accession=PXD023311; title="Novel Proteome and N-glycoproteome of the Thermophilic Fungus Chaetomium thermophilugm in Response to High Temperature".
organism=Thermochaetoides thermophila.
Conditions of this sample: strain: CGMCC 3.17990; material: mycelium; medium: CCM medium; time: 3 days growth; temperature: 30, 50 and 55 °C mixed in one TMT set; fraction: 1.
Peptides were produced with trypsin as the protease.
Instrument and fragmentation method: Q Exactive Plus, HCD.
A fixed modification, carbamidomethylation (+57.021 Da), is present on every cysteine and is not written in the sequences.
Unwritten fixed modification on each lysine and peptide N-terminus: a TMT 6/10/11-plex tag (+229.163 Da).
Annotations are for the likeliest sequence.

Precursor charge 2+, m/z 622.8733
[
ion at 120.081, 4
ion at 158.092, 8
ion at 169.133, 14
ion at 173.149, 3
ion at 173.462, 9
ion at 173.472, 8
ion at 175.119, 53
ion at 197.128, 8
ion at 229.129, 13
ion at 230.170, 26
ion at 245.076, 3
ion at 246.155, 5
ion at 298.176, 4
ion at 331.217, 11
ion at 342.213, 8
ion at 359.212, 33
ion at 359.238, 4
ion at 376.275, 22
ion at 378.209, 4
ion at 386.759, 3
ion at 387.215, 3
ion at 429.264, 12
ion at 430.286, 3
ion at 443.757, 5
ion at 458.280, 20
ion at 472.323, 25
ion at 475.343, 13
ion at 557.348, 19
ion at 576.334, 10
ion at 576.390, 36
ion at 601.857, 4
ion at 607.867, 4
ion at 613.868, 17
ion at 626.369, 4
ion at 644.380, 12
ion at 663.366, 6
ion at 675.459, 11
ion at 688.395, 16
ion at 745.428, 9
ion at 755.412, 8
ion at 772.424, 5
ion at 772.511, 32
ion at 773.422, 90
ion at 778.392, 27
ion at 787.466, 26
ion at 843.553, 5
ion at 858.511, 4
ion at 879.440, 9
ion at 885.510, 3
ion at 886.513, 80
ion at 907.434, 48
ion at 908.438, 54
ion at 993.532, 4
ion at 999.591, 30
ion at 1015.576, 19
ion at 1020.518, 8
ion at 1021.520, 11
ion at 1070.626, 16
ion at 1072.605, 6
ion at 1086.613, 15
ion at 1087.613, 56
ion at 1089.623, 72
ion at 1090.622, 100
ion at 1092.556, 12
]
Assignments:
| m/z | ion |
|---|---|
| 158.092 | y1-NH3 |
| 175.119 | y1 |
| 229.129 | y2-NH3 |
| 230.170 | whole tag |
| 246.155 | y2 |
| 331.217 | a1 |
| 342.213 | y3-NH3 |
| 359.212 | b1 |
| 359.238 | y3 |
| 430.286 | a2 |
| 458.280 | b2 |
| 472.323 | y4 |
| 557.348 | b3 |
| 613.868 | precursor-H2O²⁺ |
| 626.369 | b4-H2O |
| 644.380 | b4 |
| 688.395 | y6 |
| 745.428 | a5 |
| 755.412 | b5-H2O |
| 773.422 | b5 |
| 787.466 | y7 |
| 858.511 | a6 |
| 886.513 | b6 |
| 999.591 | b7 |
| 1070.626 | b8 |
Peptide call: EVVSEILAR - 0.99
Modified residues: only the fixed ones
Elemental formula: C52[13C]4H98N13[15N]O17
Monoisotopic mass: 1243.7339 Da
Precursor mass error: -1.5 ppm
Bonds covered: 8 of 8
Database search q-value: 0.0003
From protein: 3-hydroxyisobutyryl-CoA hydrolase (CTHT_0061360, G0SFA5)
Observed mass: 1243.732 Da
Probable co-eluting peptide: AGAFSDEIAPVTVK (3+), giving y1 376.275, b3 429.264, y2 475.343, b4 576.334, y3 576.390, b5 663.366, y4 675.459, y5 772.511, b6 778.392, y6 843.553, b7 907.434, b8 1020.518